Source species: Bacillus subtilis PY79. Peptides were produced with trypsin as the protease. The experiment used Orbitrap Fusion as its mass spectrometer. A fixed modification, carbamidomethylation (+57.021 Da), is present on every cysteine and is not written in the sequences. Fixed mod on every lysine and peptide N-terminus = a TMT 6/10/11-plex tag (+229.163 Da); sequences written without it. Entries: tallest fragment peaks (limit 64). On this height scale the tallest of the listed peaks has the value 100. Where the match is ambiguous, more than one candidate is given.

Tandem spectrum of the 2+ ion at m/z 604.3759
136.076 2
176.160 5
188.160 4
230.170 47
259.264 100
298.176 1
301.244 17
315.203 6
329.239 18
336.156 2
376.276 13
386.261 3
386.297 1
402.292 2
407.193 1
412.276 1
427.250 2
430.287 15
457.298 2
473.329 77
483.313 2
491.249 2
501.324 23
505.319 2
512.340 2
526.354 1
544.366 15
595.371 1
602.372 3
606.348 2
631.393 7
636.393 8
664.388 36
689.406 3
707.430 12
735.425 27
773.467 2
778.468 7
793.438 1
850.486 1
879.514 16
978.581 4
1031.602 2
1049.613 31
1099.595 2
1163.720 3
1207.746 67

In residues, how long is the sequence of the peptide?
It has 7 residues.

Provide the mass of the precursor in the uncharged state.
Applying (m/z − 1.00728) × 2 yields 1206.737 Da.

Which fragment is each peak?
473.33 -> y2 | 1207.75 -> prec | 230.17 -> intact tag | 664.39 -> b4 | 735.43 -> b5 | 501.32 -> b3 | 329.24 -> b1 | 301.24 -> a1 | 879.51 -> y6 | 544.37 -> y3 | 430.29 -> b2 | 376.28 -> y1 | 707.43 -> y4 | 636.39 -> a4 | 778.47 -> y5 | 483.31 -> b3-H2O | 136.08 -> Y immonium | 402.29 -> a2 | 336.16 -> int(TAY) | 526.35 -> y3-H2O | 595.37 -> prec-H2O++ | 407.19 -> int(TAYA) | 412.28 -> b2-H2O

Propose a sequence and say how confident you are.
VTAYAPK, probability 99%

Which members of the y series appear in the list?
y1, y2, y3, y4, y5 and y6.

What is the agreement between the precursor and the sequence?
The theoretical value, m/z 604.3762, yields a relative error of -0.5 ppm.

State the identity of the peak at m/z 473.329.
That peak, m/z 473.329, is y2: the last 2 residues (PK), charge 1+.

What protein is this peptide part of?
Uncharacterized protein YqeH (yqeH, P54453), residues 349 to 355.